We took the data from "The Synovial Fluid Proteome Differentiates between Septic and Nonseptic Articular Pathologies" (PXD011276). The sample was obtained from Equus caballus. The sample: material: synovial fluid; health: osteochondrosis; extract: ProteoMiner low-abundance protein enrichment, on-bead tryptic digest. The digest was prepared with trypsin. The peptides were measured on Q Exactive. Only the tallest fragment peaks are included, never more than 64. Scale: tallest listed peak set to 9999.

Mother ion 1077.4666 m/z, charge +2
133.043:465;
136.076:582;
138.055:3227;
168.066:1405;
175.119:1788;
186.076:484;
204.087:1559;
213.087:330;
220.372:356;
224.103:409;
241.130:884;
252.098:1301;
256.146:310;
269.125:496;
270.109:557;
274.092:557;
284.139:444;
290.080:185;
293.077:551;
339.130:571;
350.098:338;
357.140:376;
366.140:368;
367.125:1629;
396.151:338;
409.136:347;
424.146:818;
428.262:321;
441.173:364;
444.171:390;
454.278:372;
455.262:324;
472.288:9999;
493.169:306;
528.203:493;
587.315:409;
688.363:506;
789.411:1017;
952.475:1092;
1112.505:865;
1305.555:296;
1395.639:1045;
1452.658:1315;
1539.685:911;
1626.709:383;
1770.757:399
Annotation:
y(1) +R	175.119
y(4) +PTV	472.288
y(5) +D	587.315
y(6) +T	688.363
y(7) +T	789.411
y(8) +Y	952.475
y(9) +C(cam)	1112.505
y(11) +PW	1395.639
y(12) +G	1452.658
y(13) +S	1539.685
y(14) +S	1626.709
b(2) +(cam)-NP	269.125
b(4) +DG	441.173
b(5) +S	528.203
y(4)-H2O	454.278
y(4)-NH3	455.262
b(2)-NH3	252.098
b(3)-H2O	366.140
b(3)-NH3	367.125
b(4)-NH3	424.146
a(2)	241.130
int PD	213.087
int PW-CO	256.146
int PDG	270.109
int PW	284.139
int PDGS	357.140
int PWC(cam)	444.171
C(cam) immonium	133.043
Y immonium	136.076
Putative peptide: (cam)-NPDGSSSGPWC(cam)YTTDPTVR
ID confidence: 0.35
Observed mass: 2152.919 Da